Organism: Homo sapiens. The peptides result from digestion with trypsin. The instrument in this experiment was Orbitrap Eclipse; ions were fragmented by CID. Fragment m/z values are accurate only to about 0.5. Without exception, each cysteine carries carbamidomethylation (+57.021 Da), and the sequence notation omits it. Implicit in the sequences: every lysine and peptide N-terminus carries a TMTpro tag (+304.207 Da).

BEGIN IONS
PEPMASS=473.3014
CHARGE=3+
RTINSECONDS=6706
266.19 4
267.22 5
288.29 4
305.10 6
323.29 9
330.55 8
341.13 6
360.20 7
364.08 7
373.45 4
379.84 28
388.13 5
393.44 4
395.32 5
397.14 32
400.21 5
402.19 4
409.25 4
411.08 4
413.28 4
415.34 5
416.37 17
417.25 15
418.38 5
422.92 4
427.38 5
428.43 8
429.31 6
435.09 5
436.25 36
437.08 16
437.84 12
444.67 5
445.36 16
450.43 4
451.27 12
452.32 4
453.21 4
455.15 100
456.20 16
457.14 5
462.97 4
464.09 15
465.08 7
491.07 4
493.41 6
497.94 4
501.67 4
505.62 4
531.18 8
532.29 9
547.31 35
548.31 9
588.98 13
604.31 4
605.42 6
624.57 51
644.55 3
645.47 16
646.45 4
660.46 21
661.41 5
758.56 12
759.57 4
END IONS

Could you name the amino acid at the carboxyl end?
R (arginine).

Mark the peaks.
m/z 436.25: b5^2
m/z 547.31: y4
m/z 379.84: b4^2
m/z 660.46: y5
m/z 416.37: y3
m/z 645.47: b3
m/z 758.56: b4
m/z 323.29: b3^2
m/z 548.31: y4 M+1
m/z 661.41: y5 M+1
m/z 288.29: y2
m/z 759.57: b4 M+1
m/z 646.45: b3 M+1

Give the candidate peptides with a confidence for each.
1. LLNILMQLR (99%)

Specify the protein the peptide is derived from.
SWI/SNF-related matrix-associated actin-dependent regulator of chromatin subfamily A member 5 (SMARCA5, O60264), residues 446 to 454; number of other genes with the same peptide: 1.